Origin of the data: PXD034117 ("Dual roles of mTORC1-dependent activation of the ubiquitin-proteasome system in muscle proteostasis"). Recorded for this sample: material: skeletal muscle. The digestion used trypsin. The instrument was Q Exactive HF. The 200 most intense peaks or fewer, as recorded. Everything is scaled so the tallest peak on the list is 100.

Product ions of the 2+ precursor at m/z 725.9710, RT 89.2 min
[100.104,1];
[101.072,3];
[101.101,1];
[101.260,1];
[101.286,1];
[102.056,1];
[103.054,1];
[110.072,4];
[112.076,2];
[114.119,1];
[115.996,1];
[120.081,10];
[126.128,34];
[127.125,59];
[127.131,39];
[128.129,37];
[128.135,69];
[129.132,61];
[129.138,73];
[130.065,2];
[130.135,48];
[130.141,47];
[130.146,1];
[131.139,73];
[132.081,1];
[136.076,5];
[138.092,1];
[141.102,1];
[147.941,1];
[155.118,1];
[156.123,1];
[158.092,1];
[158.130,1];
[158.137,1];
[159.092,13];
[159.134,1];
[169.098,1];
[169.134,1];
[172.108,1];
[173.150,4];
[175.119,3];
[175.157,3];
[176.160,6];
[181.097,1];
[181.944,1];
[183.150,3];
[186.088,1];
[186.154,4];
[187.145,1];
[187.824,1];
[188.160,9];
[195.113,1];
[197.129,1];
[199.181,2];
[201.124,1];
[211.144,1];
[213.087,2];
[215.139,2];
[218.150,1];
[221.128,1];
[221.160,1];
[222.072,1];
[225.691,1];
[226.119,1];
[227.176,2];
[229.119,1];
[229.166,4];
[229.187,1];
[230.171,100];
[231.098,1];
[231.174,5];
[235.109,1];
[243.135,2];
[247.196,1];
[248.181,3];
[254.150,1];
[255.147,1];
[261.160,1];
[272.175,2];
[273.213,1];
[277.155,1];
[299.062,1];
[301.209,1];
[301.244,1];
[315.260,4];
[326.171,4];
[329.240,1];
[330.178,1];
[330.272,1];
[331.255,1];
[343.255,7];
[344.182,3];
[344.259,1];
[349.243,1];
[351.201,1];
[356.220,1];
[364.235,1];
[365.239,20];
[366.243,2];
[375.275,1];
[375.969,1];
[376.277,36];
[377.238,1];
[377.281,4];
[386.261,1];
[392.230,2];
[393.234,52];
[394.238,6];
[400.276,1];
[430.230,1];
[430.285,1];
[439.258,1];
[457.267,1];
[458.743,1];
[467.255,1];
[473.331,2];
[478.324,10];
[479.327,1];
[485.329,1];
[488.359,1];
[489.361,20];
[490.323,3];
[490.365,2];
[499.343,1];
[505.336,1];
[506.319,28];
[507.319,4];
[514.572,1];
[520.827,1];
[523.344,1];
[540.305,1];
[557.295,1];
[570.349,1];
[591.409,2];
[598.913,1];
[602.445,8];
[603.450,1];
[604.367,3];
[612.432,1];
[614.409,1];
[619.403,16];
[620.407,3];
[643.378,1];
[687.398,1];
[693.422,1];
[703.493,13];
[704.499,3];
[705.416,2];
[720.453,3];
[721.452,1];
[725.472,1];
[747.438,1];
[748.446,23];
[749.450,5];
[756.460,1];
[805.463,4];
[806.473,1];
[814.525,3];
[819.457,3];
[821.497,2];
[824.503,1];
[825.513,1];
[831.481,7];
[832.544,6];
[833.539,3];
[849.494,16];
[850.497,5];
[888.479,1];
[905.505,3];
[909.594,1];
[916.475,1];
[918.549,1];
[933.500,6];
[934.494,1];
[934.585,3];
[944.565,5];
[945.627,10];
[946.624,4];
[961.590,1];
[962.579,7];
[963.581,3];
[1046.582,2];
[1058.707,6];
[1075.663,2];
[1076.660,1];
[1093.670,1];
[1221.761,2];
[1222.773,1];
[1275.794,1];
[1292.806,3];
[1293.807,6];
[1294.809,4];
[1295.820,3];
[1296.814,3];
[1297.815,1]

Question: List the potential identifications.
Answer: [TMT6plex]-YILETLLK[TMT6plex]
Match probability: 99%
Close rivals: n/a

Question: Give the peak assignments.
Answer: tag ion at 230.171; reporter ion at 129.138; reporter ion at 131.139; reporter ion at 128.135; reporter ion at 129.132; reporter ion at 127.125; b1 at 393.234; reporter ion at 130.135; reporter ion at 130.141; reporter ion at 127.131; reporter ion at 128.129; y1 at 376.277; reporter ion at 126.128; b2 at 506.319; b4 at 748.446; a1 at 365.239; y2 at 489.361; b5 at 849.494; b3 at 619.403; y4 at 703.493; y6 at 945.627; a2 at 478.324; y3 at 602.445; b6 at 962.579; b5-H2O at 831.481; b1 13C at 394.238; y5 at 832.544; y7 at 1058.707; b5 13C at 850.497; b6-H2O at 944.565; Imm-Y at 136.076; b4 13C at 749.450; tag ion 13C at 231.174; y6 13C at 946.624; b2 13C at 507.319; internal LET-H2O at 326.171; y1 13C at 377.281; a6 at 934.585; b3 13C at 620.407; y4 13C at 704.499; a4 at 720.453; b6 13C at 963.581; internal LET at 344.182; y5-H2O at 814.525; b7 at 1075.663; internal IL at 227.176; a5 at 821.497; internal LE at 243.135; internal IL-CO at 199.181; internal ET-H2O at 213.087; a3 at 591.409; y2 13C at 490.365; internal TL at 215.139; a1 13C at 366.243; a2 13C at 479.327; y3 13C at 603.450; b7 13C at 1076.660; internal ILET at 457.267; reporter ion at 130.146; internal TL-H2O at 197.129; Imm-E at 102.056; internal ILE at 356.220; a4 13C at 721.452; internal TL-CO at 187.145; internal ET at 231.098